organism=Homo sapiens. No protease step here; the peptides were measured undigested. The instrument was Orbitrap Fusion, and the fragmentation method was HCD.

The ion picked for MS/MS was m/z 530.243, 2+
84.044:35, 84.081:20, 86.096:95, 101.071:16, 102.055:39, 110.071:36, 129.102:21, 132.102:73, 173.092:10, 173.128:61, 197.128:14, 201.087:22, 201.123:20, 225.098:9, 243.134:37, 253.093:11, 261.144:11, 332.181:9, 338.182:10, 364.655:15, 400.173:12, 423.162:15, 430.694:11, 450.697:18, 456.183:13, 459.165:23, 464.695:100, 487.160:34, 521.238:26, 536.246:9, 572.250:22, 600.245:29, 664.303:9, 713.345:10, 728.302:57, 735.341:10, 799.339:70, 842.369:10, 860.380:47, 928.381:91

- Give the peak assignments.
  y1 132.102
y2 261.144
y3 332.181
b4 487.160
b5 600.245
b6 728.302
b6++ 364.655
b7 799.339
b7++ 400.173
b8 928.381
b8++ 464.695
y2-H2O 243.134
b4-CH4SO 423.162
b5-CH4SO 536.246
b6-CH4SO 664.303
b7-CH4SO 735.341
b8-NH3++ 456.183
a4 459.165
a5 572.250
precursor-H2O++ 521.238
int. AE-CO 173.092
int. AE 201.087
int. DH-CO 225.098
int. DH 253.093
imm E-H2O 84.044
imm L/I 86.096
imm Q 101.071
imm E 102.055
imm H 110.071

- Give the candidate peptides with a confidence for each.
  SM(ox)DHIQAEL
Confidence in the match: 99%

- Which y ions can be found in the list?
  y1, y2 and y3.

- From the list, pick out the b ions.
  b4, b5, b6, b7 and b8.

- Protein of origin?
  eEF1A lysine and N-terminal methyltransferase (METTL13, Q8N6R0), residues 346 to 354.

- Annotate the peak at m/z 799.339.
  At m/z 799.339 the ion is b7, which denotes the first 7 residues (SMDHIQA), charge 1+.